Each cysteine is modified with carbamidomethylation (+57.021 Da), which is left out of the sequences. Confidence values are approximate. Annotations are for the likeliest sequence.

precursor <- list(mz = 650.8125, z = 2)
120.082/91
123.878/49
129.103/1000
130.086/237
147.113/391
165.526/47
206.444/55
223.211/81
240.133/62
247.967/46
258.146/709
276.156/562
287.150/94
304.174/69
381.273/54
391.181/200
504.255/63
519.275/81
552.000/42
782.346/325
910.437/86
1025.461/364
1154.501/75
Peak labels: 147.113 is y1, 276.156 is y2, 391.181 is y3, 519.275 is y4, 304.174 is b2, 504.255 is b4, 782.346 is b6, 910.437 is b7, 1025.461 is b8, 1154.501 is b9, 129.103 is y1-H2O, 130.086 is y1-NH3, 258.146 is y2-H2O, 287.150 is b2-NH3, 120.082 is Imm-F
Suggested sequence: FRAEYDKDEK
Chance of being right: 0.99
Modifications: none
Elemental formula: C57H85N15O20
Intensity explained: 91%
Protein match: Uncharacterized protein (SMACR_05559, A0A8S8ZTV1)
Organism: Sordaria macrospora
Precursor neutral mass: 1299.610 Da

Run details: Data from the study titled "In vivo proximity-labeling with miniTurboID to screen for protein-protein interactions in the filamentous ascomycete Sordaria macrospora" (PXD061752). In terms of species, the sample is from Sordaria macrospora. Sample conditions: material: mycelium, biotin affinity-enriched proteins; medium: Biomalt maize medium. For digestion, trypsin was used. MS/MS acquired on Q Exactive HF. The software merged each recognised isotope cluster into one peak at charge 1.